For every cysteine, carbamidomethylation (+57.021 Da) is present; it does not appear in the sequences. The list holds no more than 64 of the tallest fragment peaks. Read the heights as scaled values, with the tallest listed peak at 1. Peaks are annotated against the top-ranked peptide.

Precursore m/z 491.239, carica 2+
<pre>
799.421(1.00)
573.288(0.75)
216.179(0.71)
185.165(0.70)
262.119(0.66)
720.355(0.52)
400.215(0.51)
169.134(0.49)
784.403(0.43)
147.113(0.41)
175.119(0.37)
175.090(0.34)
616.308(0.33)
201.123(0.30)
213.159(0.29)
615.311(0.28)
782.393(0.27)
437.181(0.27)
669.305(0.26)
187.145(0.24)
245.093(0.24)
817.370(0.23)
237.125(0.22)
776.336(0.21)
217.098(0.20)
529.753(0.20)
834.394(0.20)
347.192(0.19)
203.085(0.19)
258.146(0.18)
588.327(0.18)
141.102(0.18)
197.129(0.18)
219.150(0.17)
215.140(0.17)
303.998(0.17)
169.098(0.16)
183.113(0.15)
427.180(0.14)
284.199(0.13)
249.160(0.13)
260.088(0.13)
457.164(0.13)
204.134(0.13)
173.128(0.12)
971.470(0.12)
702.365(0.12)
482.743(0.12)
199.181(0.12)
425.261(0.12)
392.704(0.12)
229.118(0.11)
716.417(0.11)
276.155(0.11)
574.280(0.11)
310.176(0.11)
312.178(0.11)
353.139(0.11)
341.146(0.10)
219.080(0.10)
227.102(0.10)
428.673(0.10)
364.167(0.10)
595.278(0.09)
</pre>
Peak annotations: 147.113 is y1, 245.093 is b2-NH3, 258.146 is y2-H2O, 262.119 is b2, 276.155 is y2, 347.192 is y3, 427.180 is int(PEAE), 573.288 is y5, 720.355 is y6, 817.370 is y7-NH3, 834.394 is y7
ID: FNFPEAEK
Posterior probability: 0.99
Close rivals: -
Mods: none | Formula: C46H64N10O14 | Calculated monoisotopic mass: 980.4603 Da | Matched intensity: 23% | Taxon: Bos taurus | Neutral mass: 980.463 Da
Probably co-isolated: VLAMSGDPNYLHR, charge 3, m/z 491.58; its peaks: 175.119 is y1, 213.159 is b2, 284.199 is b3, 312.178 is y2, 425.261 is y3, 588.327 is y4, 702.365 is y5, 799.421 is y6, 971.470 is y8

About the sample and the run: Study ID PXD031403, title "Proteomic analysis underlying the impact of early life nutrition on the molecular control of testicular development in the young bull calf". The origin of the sample is Bos taurus. Experimental condition: material: testes parenchyma. The enzyme used for digestion was trypsin. These are HCD spectra acquired on Q Exactive.